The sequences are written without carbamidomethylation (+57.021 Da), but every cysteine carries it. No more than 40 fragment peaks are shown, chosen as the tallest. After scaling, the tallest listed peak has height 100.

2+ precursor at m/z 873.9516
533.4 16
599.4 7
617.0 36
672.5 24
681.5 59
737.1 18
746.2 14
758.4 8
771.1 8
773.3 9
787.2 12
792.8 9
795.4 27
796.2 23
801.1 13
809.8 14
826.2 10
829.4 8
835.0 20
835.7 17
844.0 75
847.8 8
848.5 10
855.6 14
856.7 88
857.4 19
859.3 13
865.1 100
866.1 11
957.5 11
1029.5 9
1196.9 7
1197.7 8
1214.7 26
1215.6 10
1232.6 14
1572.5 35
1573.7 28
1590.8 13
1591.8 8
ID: KQEESVQKQEAMRR
Reliability: near certain
Mods: none
Monoisotopic mass: 1745.8843 Da
Error: +2.5 ppm
Intensity explained: 50%
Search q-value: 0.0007
Residues whose order the peaks leave open: S5-Q7, Q9-E10, A11-R13
Peaks accounted for:
y4 533.4
y10²⁺ 617.0
y11-H2O²⁺ 672.5
y11²⁺ 681.5
y12-H2O²⁺ 737.1
y12²⁺ 746.2
y6-NH3 773.3
y13-H2O²⁺ 801.1
y13²⁺ 809.8
b7 829.4
parent-H2O²⁺ 865.1
b8 957.5
y8-NH3 1029.5
b10-H2O 1196.9
b10-NH3 1197.7
b10 1214.7
b10+i 1215.6
y10 1232.6
b13 1572.5

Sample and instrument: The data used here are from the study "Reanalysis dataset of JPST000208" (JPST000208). The origin of the sample is Homo sapiens. The sample: material: cultured cells; health: colorectal cancer; mixed cell lines: SW480 (non-metastatic) and SW620 (metastatic). Proteins were digested with trypsin. Instrument of acquisition: LTQ Orbitrap Velos. Fragments were measured at unit resolution, so match them within 0.5 m/z.